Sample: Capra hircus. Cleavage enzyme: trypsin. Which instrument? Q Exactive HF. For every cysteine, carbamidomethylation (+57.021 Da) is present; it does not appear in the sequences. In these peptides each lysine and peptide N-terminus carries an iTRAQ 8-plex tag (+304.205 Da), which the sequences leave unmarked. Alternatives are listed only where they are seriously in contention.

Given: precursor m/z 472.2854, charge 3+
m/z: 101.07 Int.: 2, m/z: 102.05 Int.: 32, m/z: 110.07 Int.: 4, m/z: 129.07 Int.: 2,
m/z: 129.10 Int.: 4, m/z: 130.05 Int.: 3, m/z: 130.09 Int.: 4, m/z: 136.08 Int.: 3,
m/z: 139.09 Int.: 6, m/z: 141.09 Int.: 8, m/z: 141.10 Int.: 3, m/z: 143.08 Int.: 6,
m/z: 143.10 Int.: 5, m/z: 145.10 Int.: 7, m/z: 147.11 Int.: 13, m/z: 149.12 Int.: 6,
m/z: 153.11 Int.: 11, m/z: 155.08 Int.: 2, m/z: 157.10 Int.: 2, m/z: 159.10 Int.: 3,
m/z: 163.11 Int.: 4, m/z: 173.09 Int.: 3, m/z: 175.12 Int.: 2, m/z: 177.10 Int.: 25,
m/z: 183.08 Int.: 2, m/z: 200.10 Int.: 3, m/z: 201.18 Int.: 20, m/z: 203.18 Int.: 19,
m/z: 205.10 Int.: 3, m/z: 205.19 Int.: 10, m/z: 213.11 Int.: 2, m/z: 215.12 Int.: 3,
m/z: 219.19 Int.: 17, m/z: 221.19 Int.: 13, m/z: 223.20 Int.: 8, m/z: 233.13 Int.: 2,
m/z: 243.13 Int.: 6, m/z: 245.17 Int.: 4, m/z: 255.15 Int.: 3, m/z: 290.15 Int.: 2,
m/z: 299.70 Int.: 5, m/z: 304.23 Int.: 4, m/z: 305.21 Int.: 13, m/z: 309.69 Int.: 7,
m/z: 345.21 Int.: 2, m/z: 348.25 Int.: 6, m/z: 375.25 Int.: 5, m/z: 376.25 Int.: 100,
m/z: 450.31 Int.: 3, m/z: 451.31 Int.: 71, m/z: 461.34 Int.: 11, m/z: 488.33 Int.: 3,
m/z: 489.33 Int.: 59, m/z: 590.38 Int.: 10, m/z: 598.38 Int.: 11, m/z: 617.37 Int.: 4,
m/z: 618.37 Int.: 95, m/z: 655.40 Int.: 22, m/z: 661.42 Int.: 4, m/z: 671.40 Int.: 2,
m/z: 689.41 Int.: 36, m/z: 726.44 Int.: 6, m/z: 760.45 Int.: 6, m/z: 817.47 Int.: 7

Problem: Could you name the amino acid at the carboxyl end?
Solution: It is lysine (K).

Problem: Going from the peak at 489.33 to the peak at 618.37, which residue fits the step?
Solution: Subtraction gives 129.04, which matches the residue mass of glutamate (E) (129.04).

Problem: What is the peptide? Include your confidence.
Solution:
- ALEAAGFK (confidence 99%)

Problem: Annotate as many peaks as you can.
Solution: 451.31 [y1]; 598.38 [y2]; 299.70 [y2 2+]; 655.40 [y3]; 726.44 [y4]; 376.25 [b1]; 489.33 [b2]; 618.37 [b3]; 689.41 [b4]; 760.45 [b5]; 817.47 [b6]; 671.40 [b4-H2O]; 348.25 [a1]; 461.34 [a2]; 590.38 [a3]; 661.42 [a4]; 101.07 [internal AG-CO]; 129.07 [internal AG]; 143.08 [internal AA]; 177.10 [internal GF-CO]; 200.10 [internal AAG]; 205.10 [internal GF]; 243.13 [internal LE]; 102.05 [Imm-E]; 305.21 [cleaved tag]

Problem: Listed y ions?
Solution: y1, y2, y3 and y4.